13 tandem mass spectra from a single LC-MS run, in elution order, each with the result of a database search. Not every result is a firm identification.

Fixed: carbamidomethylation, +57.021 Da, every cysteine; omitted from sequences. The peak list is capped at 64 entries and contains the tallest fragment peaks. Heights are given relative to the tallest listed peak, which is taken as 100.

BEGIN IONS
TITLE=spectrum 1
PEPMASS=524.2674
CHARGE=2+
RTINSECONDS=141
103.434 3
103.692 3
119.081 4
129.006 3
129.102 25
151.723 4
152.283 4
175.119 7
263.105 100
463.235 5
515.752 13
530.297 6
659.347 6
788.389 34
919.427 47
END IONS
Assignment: KMEEQQVR
Match confidence: 98%
Bonds covered: 5 of 7; Residues whose order the peaks leave open: Q5-V7
Fragment ions: y1 = 175.119; precursor-NH3++ = 515.752; y4 = 530.297; y5 = 659.347; y6 = 788.389; y7 = 919.427

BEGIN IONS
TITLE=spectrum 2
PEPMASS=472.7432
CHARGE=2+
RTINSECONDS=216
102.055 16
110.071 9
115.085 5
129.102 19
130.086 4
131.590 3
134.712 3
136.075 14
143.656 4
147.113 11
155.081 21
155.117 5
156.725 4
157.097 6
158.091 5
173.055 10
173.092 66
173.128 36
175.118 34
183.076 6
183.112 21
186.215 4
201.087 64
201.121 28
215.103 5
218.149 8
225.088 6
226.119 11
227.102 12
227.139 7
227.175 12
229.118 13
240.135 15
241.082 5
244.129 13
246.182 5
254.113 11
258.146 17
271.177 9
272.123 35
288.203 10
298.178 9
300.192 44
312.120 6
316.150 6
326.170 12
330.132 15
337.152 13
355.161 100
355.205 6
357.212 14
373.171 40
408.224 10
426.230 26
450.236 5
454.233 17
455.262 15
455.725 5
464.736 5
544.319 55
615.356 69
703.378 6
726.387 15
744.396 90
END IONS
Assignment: AEEAAGQLR
Match confidence: 80%
Fragment ions: imm(E) = 102.055; y1-NH3 = 158.091; a2 = 173.092; y1 = 175.118; b2-H2O = 183.076; b2 = 201.087; internal EAA-H2O = 254.113; y2-NH3 = 271.177; internal EAA = 272.123; y2 = 288.203; b3-H2O = 312.120; b3 = 330.132; y5 = 544.319; y6 = 615.356; y7-H2O = 726.387; y7 = 744.396

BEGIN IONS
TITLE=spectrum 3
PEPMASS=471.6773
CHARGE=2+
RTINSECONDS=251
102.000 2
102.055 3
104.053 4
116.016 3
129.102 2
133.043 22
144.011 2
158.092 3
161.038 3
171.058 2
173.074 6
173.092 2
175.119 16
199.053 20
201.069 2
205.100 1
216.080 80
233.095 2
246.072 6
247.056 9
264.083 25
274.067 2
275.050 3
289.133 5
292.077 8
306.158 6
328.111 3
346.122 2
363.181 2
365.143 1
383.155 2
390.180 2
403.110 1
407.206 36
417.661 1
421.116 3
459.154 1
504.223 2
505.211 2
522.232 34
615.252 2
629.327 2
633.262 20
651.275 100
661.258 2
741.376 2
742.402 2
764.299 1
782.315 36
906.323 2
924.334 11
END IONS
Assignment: not identified

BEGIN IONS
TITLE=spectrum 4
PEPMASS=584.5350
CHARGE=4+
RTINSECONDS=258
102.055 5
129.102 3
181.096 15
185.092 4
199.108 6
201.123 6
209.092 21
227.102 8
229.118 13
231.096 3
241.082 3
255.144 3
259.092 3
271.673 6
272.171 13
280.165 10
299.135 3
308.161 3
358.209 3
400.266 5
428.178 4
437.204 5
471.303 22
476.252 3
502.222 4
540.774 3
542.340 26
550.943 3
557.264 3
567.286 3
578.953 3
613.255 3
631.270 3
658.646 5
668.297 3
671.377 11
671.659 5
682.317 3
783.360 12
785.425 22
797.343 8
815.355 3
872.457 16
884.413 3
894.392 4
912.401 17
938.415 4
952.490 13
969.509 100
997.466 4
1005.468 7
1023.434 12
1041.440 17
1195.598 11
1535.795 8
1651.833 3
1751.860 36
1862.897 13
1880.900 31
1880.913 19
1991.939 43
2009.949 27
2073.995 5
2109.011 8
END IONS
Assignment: EPVEETDRPSPEPSNEAAKPR
Match confidence: 99%
Bonds covered: 15 of 20; Residues whose order the peaks leave open: E1-P2, R8-S10, P11-E12, P20-R21
Fragment ions: a1 = 102.055; internal PS = 185.092; a2 = 199.108; internal VE-CO = 201.123; b2-H2O = 209.092; b2 = 227.102; internal VE = 229.118; internal ET = 231.096; internal EE-H2O = 241.082; y2-NH3 = 255.144; internal EE = 259.092; y5++ = 271.673; y2 = 272.171; internal PSN = 299.135; b3-H2O = 308.161; y3 = 400.266; internal EPSN = 428.178; b4-H2O = 437.204; y4 = 471.303; y9-H2O++ = 476.252; internal ETDR = 502.222; y10-H2O++ = 540.774; y5 = 542.340; y15+++ = 550.943; y6 = 671.377; y7 = 785.425; y8 = 872.457; b8-H2O = 938.415; y9-NH3 = 952.490; y9 = 969.509; y11 = 1195.598; y14 = 1535.795; y16 = 1751.860; y17-H2O = 1862.897; y17 = 1880.913; y18-H2O = 1991.939; y18 = 2009.949; y19 = 2109.011

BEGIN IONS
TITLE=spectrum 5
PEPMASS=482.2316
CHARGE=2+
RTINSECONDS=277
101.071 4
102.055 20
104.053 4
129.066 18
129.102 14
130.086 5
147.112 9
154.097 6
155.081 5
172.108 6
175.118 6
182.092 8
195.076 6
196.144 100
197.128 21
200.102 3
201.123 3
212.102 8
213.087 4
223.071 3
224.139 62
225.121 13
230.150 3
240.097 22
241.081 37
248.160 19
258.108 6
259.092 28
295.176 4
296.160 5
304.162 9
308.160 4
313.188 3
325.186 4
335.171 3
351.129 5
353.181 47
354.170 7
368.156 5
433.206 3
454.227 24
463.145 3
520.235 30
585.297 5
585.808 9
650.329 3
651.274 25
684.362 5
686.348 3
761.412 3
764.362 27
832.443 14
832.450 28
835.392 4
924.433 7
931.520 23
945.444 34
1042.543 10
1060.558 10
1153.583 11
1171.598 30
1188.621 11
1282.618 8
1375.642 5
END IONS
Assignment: QALMSEER
Match confidence: 99%
Bonds covered: 7 of 7; Residues whose order the peaks leave open: none
Fragment ions: a1 = 101.071; imm(E) = 102.055; imm(M) = 104.053; a2 = 172.108; y1 = 175.118; b2-H2O = 182.092; b2 = 200.102; b3-H2O = 295.176; b3-NH3 = 296.160; y2 = 304.162; b3 = 313.188; y3 = 433.206; y4 = 520.235; y5 = 651.274; y6 = 764.362; y7 = 835.392

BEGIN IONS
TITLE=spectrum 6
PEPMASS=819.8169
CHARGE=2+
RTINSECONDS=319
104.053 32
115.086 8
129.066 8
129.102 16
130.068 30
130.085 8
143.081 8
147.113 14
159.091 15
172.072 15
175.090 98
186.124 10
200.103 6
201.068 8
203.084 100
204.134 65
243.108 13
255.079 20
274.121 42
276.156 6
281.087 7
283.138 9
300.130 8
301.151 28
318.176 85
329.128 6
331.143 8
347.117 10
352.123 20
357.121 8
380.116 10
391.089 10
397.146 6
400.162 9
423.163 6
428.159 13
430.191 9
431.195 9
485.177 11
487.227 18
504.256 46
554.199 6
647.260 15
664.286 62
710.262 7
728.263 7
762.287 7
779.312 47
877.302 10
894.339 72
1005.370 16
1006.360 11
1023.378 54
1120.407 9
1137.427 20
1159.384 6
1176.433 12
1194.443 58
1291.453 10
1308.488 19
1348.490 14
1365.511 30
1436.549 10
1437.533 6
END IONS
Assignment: MAAGNGNEDDCWNGK
Match confidence: 99%
Bonds covered: 13 of 14; Residues whose order the peaks leave open: M1-A2
Fragment ions: imm(M) = 104.053; internal AA-CO = 115.086; internal AG = 129.066; y1-H2O = 129.102; y1-NH3 = 130.085; internal AA = 143.081; y1 = 147.113; imm(W) = 159.091; internal GN = 172.072; a2 = 175.090; y2-H2O = 186.124; internal AAG = 200.103; b2 = 203.084; y2 = 204.134; internal AGN = 243.108; b3 = 274.121; internal AGNG = 300.130; y3-NH3 = 301.151; y3 = 318.176; b4 = 331.143; internal CW = 347.117; internal DDC = 391.089; b5-NH3 = 428.159; b6-NH3 = 485.177; y4-NH3 = 487.227; y4 = 504.256; y5-NH3 = 647.260; y5 = 664.286; y13-NH3++ = 710.262; b8-NH3 = 728.263; y6-NH3 = 762.287; y6 = 779.312; y7 = 894.339; y8-H2O = 1005.370; y8-NH3 = 1006.360; y8 = 1023.378; y9-NH3 = 1120.407; y9 = 1137.427; y10-H2O = 1176.433; y10 = 1194.443; y11-NH3 = 1291.453; y11 = 1308.488; y12-NH3 = 1348.490; y12 = 1365.511; y13 = 1436.549

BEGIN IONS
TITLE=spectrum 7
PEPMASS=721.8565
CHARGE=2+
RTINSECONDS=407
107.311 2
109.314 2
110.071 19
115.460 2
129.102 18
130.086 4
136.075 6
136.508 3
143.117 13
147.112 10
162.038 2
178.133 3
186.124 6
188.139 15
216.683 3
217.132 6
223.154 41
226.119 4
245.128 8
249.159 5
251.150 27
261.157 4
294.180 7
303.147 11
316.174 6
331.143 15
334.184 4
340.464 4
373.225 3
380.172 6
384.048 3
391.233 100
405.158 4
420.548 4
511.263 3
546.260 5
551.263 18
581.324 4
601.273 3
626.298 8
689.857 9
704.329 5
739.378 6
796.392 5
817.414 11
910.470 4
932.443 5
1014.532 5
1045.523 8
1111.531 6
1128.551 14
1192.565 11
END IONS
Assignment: HIM(+15.99)IDLGTGNNNK
Match confidence: 99%
Bonds covered: 9 of 12; Residues whose order the peaks leave open: H1-I2, G9-N11
Fragment ions: imm(H) = 110.071; y1-H2O = 129.102; y1-NH3 = 130.086; y1 = 147.112; a2 = 223.154; b2 = 251.150; y2 = 261.157; b3-CH4SO = 334.184; b3-H2O = 380.172; b4 = 511.263; y5 = 546.260; b5 = 626.298; precursor-CH4SO++ = 689.857; y7 = 704.329; b6 = 739.378; b7 = 796.392; y8 = 817.414; y9 = 932.443; y10 = 1045.523; y11 = 1192.565

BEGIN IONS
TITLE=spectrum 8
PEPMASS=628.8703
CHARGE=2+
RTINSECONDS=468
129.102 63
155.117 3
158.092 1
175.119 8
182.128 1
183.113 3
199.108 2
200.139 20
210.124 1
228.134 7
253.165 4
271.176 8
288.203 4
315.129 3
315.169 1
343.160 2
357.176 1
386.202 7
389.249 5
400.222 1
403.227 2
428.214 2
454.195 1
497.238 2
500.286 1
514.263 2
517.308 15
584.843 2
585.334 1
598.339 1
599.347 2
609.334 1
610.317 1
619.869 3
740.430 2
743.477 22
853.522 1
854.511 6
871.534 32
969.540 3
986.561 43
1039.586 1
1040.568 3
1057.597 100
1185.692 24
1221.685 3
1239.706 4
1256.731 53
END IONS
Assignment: AKADQLIQTLR
Match confidence: 99%
Bonds covered: 9 of 10; Residues whose order the peaks leave open: none
Fragment ions: y1-NH3 = 158.092; y1 = 175.119; b2-H2O = 182.128; b2-NH3 = 183.113; b2 = 200.139; b3-H2O = 253.165; b3 = 271.176; y2 = 288.203; internal ADQ = 315.129; internal DQL = 357.176; b4 = 386.202; y3 = 389.249; internal ADQL = 428.214; b5-NH3 = 497.238; y4-NH3 = 500.286; b5 = 514.263; y4 = 517.308; y10-NH3++ = 584.843; b6-H2O = 609.334; b6-NH3 = 610.317; precursor-H2O++ = 619.869; b7 = 740.430; y6 = 743.477; y7-H2O = 853.522; y7-NH3 = 854.511; y7 = 871.534; b9 = 969.540; y8 = 986.561; y9-H2O = 1039.586; y9-NH3 = 1040.568; y9 = 1057.597; y10 = 1185.692; precursor = 1256.731

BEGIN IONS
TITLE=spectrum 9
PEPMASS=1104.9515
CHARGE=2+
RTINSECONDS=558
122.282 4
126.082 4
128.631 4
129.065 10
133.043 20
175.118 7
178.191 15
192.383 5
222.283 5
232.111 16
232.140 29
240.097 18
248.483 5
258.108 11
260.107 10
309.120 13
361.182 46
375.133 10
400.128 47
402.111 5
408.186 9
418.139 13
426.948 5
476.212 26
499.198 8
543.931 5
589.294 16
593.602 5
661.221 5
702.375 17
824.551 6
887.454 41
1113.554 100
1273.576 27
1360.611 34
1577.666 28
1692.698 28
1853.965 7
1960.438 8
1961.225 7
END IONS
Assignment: EQCVDGCSCPEGQLLDEGR
Match confidence: 99%
Bonds covered: 14 of 18; Residues whose order the peaks leave open: E1-Q2, G6-C7, P10-E11, G12-Q13
Fragment ions: imm(C(cam)) = 133.043; y1 = 175.118; internal CV-CO = 232.111; y2 = 232.140; b2-H2O = 240.097; b2 = 258.108; internal CV = 260.107; y3 = 361.182; internal CVD = 375.133; b3-H2O = 400.128; b3 = 418.139; y4 = 476.212; b4-H2O = 499.198; y5 = 589.294; y6 = 702.375; y8 = 887.454; y10 = 1113.554; y11 = 1273.576; y12 = 1360.611; y14 = 1577.666; y15 = 1692.698

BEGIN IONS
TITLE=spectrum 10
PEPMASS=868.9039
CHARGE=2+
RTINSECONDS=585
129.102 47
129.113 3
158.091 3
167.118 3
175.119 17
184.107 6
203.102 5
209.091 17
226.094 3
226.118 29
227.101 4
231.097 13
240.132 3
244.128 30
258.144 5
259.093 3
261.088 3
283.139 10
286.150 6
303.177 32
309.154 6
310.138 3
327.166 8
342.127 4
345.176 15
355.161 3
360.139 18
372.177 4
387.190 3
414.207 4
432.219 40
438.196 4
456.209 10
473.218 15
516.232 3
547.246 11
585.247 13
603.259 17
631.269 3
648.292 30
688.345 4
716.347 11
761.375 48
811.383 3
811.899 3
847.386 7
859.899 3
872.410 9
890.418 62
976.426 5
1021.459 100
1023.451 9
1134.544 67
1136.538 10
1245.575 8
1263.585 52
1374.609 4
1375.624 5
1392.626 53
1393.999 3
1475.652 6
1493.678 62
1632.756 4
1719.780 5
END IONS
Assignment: DKTEELMELTDEQR
Match confidence: 99%
Bonds covered: 13 of 13; Residues whose order the peaks leave open: none
Fragment ions: imm(R) = 129.113; y1-NH3 = 158.091; y1 = 175.119; internal TE-CO = 203.102; b2-H2O = 226.118; b2-NH3 = 227.101; internal TE = 231.097; b2 = 244.128; internal EE = 259.093; internal ME = 261.088; y2-NH3 = 286.150; y2 = 303.177; b3-H2O = 327.166; internal TEE-H2O = 342.127; b3 = 345.176; internal TEE = 360.139; internal EEL = 372.177; y3-H2O = 414.207; y3 = 432.219; b4-H2O = 456.209; y4 = 547.246; b5-H2O = 585.247; b5 = 603.259; y5-NH3 = 631.269; y5 = 648.292; a6 = 688.345; b6 = 716.347; y6 = 761.375; y13++ = 811.383; b7 = 847.386; precursor-H2O++ = 859.899; y7-H2O = 872.410; y7 = 890.418; b8 = 976.426; y8 = 1021.459; y9 = 1134.544; y10-H2O = 1245.575; y10 = 1263.585; y11-H2O = 1374.609; y11-H2O M+1 = 1375.624; y11 = 1392.626; y12-H2O = 1475.652; y12 = 1493.678

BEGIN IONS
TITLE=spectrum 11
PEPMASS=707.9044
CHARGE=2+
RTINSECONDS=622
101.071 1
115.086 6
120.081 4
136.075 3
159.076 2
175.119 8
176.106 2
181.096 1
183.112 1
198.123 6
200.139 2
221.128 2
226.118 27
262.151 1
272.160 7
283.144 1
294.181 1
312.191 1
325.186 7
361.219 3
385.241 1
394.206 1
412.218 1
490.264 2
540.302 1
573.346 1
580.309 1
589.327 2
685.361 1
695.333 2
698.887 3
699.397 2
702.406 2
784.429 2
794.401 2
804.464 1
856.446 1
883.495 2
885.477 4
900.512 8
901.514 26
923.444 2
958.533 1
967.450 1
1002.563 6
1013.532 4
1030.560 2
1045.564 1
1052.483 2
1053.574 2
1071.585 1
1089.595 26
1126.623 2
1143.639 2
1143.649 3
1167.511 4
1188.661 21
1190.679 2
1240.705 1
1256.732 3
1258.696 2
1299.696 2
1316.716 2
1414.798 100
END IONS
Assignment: SALLQTVEELRR
Match confidence: 90%
Bonds covered: 5 of 11; Residues whose order the peaks leave open: S1-A2, Q5-E8, E9-R11
Fragment ions: imm(Q) = 101.071; b2 = 159.076; y1 = 175.119; b3 = 272.160; b4 = 385.241; y4 = 573.346; y5-NH3 = 685.361; precursor-NH3++ = 699.397; y6-NH3 = 784.429; y7-NH3 = 885.477; y8-NH3 = 1013.532; y8 = 1030.560; y9-NH3 = 1126.623; y9 = 1143.649; y10 = 1256.732; precursor = 1414.798

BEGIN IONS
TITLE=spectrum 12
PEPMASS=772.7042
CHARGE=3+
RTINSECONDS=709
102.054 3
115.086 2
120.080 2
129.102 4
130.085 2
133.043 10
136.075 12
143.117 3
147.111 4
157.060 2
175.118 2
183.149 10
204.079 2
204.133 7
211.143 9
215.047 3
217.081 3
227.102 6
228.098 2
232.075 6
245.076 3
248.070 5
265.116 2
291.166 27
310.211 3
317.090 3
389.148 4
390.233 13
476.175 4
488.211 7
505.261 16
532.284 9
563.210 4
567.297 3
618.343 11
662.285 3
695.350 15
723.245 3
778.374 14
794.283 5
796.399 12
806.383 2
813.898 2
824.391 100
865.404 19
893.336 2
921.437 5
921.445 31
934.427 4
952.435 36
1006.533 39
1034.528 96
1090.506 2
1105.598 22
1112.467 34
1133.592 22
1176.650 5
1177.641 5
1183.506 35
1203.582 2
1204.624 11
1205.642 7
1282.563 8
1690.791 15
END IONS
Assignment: FRVEYEPLVACSSCLDVSGK
Match confidence: 99%
Bonds covered: 16 of 19; Residues whose order the peaks leave open: F1-E4
Fragment ions: imm(E) = 102.054; imm(F) = 120.080; y1-H2O = 129.102; y1-NH3 = 130.085; imm(C(cam)) = 133.043; imm(Y) = 136.075; y1 = 147.111; internal PL-CO = 183.149; internal AC-CO = 204.079; y2 = 204.133; internal PL = 211.143; internal EP = 227.102; internal AC = 232.075; internal CS = 248.070; y3 = 291.166; internal PLV = 310.211; internal CLD = 389.148; y4 = 390.233; internal SCLD = 476.175; y5 = 505.261; b4 = 532.284; b9++ = 567.297; y6 = 618.343; b5 = 695.350; y7 = 778.374; a6 = 796.399; b6-H2O = 806.383; b6 = 824.391; y8 = 865.404; b7 = 921.445; y9-H2O = 934.427; y9 = 952.435; a8 = 1006.533; b8 = 1034.528; a9 = 1105.598; y10 = 1112.467; b9 = 1133.592; y11 = 1183.506; b10 = 1204.624; y12 = 1282.563

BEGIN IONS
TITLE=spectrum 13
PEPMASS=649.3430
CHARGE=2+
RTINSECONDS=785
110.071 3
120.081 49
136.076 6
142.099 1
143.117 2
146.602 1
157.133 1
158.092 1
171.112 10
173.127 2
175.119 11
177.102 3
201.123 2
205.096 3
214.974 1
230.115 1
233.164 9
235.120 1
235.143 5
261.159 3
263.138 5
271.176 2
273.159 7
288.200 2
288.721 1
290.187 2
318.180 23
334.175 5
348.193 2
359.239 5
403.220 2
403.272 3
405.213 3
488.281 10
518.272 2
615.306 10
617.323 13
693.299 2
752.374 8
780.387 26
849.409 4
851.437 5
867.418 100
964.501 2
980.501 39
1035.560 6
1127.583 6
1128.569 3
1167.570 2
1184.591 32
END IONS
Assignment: IGFLSYEEALR
Match confidence: 99%
Bonds covered: 10 of 10; Residues whose order the peaks leave open: none
Fragment ions: imm(F) = 120.081; imm(Y) = 136.076; a2 = 143.117; y1-NH3 = 158.092; b2 = 171.112; internal LS-CO = 173.127; y1 = 175.119; internal GF-CO = 177.102; internal LS = 201.123; internal GF = 205.096; internal FL-CO = 233.164; internal FL = 261.159; y2-NH3 = 271.176; y2 = 288.200; a3 = 290.187; b3 = 318.180; internal FLS = 348.193; y3 = 359.239; internal GFLS = 405.213; y4 = 488.281; y5 = 617.323; y6 = 780.387; y7-H2O = 849.409; y7 = 867.418; y8 = 980.501; y10-NH3 = 1167.570; y10 = 1184.591

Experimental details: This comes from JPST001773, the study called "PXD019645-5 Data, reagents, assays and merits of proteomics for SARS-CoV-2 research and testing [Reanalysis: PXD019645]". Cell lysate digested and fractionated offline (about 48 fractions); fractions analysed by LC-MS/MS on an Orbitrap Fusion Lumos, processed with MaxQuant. The protein sample was treated with trypsin for digestion. The instrument in this experiment was Orbitrap Fusion Lumos.